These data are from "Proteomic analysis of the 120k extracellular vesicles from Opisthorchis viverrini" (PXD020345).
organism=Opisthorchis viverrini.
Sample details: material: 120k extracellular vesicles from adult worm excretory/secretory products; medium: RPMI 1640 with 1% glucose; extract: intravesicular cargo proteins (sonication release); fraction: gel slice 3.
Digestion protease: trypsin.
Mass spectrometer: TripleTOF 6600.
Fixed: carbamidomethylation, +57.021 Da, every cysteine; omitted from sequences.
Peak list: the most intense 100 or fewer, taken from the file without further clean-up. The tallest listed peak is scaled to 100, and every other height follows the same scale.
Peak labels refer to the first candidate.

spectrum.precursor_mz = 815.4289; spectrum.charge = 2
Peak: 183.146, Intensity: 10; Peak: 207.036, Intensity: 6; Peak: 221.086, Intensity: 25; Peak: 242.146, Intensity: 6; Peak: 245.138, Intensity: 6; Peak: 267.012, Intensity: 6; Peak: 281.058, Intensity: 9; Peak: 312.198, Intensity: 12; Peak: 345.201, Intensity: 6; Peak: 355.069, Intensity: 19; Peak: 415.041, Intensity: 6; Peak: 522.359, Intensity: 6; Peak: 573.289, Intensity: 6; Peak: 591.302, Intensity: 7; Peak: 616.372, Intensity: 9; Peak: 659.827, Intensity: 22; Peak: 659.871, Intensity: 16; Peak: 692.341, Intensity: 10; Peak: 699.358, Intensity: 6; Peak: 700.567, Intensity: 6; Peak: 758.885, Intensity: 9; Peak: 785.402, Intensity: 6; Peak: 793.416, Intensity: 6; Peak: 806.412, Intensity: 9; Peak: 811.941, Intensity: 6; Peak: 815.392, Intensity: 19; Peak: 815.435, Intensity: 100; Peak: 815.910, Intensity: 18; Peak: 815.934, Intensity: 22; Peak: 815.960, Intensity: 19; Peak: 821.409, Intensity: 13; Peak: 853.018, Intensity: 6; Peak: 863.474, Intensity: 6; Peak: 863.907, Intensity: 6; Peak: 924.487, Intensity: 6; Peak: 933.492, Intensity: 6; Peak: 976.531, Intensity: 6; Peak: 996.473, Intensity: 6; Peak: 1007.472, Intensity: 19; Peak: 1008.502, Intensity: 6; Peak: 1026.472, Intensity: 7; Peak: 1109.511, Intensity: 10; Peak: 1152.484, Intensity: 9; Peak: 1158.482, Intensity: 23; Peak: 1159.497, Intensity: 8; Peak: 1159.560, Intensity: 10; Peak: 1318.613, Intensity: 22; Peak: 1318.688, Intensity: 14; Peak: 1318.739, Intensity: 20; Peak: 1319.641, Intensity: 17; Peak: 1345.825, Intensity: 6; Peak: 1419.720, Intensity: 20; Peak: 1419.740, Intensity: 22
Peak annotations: 591.302 -> y5; 692.341 -> y6 +T; 821.409 -> y7 +E; 1007.472 -> y8 +W; 1318.688 -> y11 +PLT; 659.827 -> y11²⁺; 1419.720 -> y12 +T; 758.885 -> y13²⁺ +P; 312.198 -> b3 +LPT; 573.289 -> y5-H2O; 183.146 -> a2; 806.412 -> p-H2O²⁺; 815.435 -> p²⁺; 815.934 -> p²⁺ 13C
Top candidate: LPTPLTWETELSSR (prob. 99%)
Mods: none | Elemental formula: C73H116N18O24 | Calculated mass: 1628.8410 Da | Matched intensity: 40% | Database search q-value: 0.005 | Order not fixed by the main ion series: P4-T6, E10-R14